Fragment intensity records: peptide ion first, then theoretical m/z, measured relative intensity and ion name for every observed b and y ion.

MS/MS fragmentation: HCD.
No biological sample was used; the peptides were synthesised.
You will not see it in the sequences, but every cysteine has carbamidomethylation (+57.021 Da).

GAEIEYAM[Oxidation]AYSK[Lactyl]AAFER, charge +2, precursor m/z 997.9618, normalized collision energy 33
129.066 50 = b2
175.119 44 = y1
258.108 90 = b3
304.162 15 = y2
371.193 19 = b4
451.230 27 = y3
500.235 10 = b5
522.261 31 = y8(2+)
522.267 31 = y4
593.304 39 = y5
631.298 2 = y10(2+)
663.298 4 = b6
734.336 8 = b7
793.420 26 = y6
880.452 80 = y7
881.371 1 = b8
952.408 3 = b9
1043.516 98 = y8
1114.553 100 = y9
1261.588 35 = y10
1332.625 37 = y11
1495.689 23 = y12
1624.731 17 = y13

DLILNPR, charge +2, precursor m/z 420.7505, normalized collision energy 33
175.119 25 = y1
229.118 28 = b2
272.172 18 = y2
342.202 7 = b3
386.215 24 = y3
499.299 100 = y4
612.383 73 = y5

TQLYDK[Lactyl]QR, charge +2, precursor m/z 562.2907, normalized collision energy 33
175.119 24 = y1
230.114 62 = b2
303.178 5 = y2
343.198 9 = b3
391.196 2 = y5(2+)
411.206 1 = b6(2+)
447.738 1 = y6(2+)
503.294 23 = y3
618.321 30 = y4
781.384 68 = y5
821.404 1 = b6
894.468 100 = y6
1022.527 2 = y7

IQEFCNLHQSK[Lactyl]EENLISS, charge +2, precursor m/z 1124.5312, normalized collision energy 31
106.050 1 = y1
193.082 17 = y2
242.150 100 = b2
306.166 16 = y3
371.193 41 = b3
419.250 5 = y4
518.261 11 = b4
533.293 1 = y5
585.772 2 = b9(2+)
729.346 3 = b11(2+)
791.378 2 = y7
858.388 10 = b13(2+)
971.952 2 = b15(2+)
991.494 6 = y8
1067.989 4 = y17(2+)

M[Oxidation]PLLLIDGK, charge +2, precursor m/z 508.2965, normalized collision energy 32
147.113 39 = y1
204.134 100 = y2
245.095 27 = b2
273.168 1 = y5(2+)
319.161 33 = y3
358.180 32 = b3
386.252 1 = y7(2+)
432.245 34 = y4
434.779 17 = y8(2+)
471.264 11 = b4
545.329 47 = y5
584.348 9 = b5
658.413 51 = y6
697.432 2 = b6
771.497 28 = y7
812.459 4 = b7
868.550 23 = y8
869.480 1 = b8

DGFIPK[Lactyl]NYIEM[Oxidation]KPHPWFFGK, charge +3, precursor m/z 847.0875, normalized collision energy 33
147.113 21 = y1
173.056 7 = b2
204.134 10 = y2
320.124 100 = b3
351.203 21 = y3
433.208 3 = b4
498.271 11 = y4
781.403 55 = y6
848.421 5 = y13(2+)
905.443 7 = y14(2+)
918.462 6 = y7
1005.501 12 = y15(2+)
1007.483 5 = b8
1015.515 37 = y8
1054.027 50 = y16(2+)
1143.610 7 = y9
1290.645 6 = y10
1419.688 10 = y11
1532.772 8 = y12
1809.878 5 = y14

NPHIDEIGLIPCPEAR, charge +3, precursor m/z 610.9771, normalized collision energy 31
175.119 22 = y1
212.103 1 = b2
236.629 1 = y4(2+)
246.156 19 = y2
289.140 2 = b5(2+)
316.645 1 = y5(2+)
349.162 4 = b3
365.171 29 = y6(2+)
375.199 2 = y3
410.203 2 = b7(2+)
421.713 1 = y7(2+)
438.714 4 = b8(2+)
462.246 5 = b4
472.251 23 = y4
478.255 1 = y8(2+)
495.256 3 = b9(2+)
577.273 1 = b5
632.282 10 = y5
706.315 7 = b6
729.335 100 = y6
819.400 6 = b7
842.419 2 = y7
876.421 30 = b8
955.503 1 = y8
989.505 34 = b9
1012.524 1 = y9
1102.589 3 = b10

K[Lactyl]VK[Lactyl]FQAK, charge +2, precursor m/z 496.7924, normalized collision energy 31
147.113 25 = y1
218.150 18 = y2
300.192 27 = b2
324.192 1 = b4(2+)
346.208 12 = y3
347.200 5 = y5(2+)
388.221 3 = b5(2+)
396.734 4 = y6(2+)
493.277 33 = y4
500.308 20 = b3
647.376 3 = b4
693.393 100 = y5
775.435 4 = b5
792.461 30 = y6
846.472 1 = b6

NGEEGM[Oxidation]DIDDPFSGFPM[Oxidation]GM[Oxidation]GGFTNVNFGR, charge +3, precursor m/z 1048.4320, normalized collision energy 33
175.119 100 = y1
232.140 34 = y2
493.252 31 = y4
592.320 19 = y5
706.363 34 = y6
758.837 86 = y14(2+)
807.411 23 = y7
1011.501 29 = y9
1068.522 66 = y10
1272.579 34 = y12
1516.667 24 = y14

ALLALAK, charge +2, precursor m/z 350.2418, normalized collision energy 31
147.113 10 = y1
185.128 43 = b2
218.150 20 = y2
258.181 4 = y5(2+)
298.213 15 = b3
314.723 3 = y6(2+)
331.234 16 = y3
369.250 6 = b4
402.271 29 = y4
482.334 1 = b5
515.355 100 = y5
553.371 1 = b6
628.439 9 = y6

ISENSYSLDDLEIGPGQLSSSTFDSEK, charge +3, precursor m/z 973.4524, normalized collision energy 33
147.113 60 = y1
201.123 35 = b2
276.155 20 = y2
330.166 24 = b3
363.187 46 = y3
478.214 28 = y4
625.283 21 = y5
691.825 21 = y13(2+)
813.362 18 = y7
900.395 44 = y8
987.427 100 = y9
1100.511 47 = y10
1124.474 21 = b10
1285.591 18 = y12
1382.643 15 = y13
1439.665 20 = y14

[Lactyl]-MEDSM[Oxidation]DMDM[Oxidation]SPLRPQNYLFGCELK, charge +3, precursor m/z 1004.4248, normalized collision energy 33
147.113 68 = y1
260.197 100 = y2
333.111 4 = b2
389.239 28 = y3
606.292 38 = y5
762.885 6 = y12(2+)
1239.052 8 = y20(2+)

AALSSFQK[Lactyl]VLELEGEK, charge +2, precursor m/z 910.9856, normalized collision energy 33
143.081 33 = b2
147.113 32 = y1
256.166 38 = b3
276.155 7 = y2
333.177 61 = y3
343.198 21 = b4
430.230 4 = b5
462.219 35 = y4
575.304 65 = y5
577.298 5 = b6
704.346 63 = y6
705.357 25 = b7
817.430 100 = y7
905.473 11 = b8
916.499 83 = y8
1004.541 9 = b9
1116.615 74 = y9
1117.625 47 = b10
1244.673 39 = y10
1246.668 10 = b11
1391.742 28 = y11
1478.774 32 = y12
1565.806 28 = y13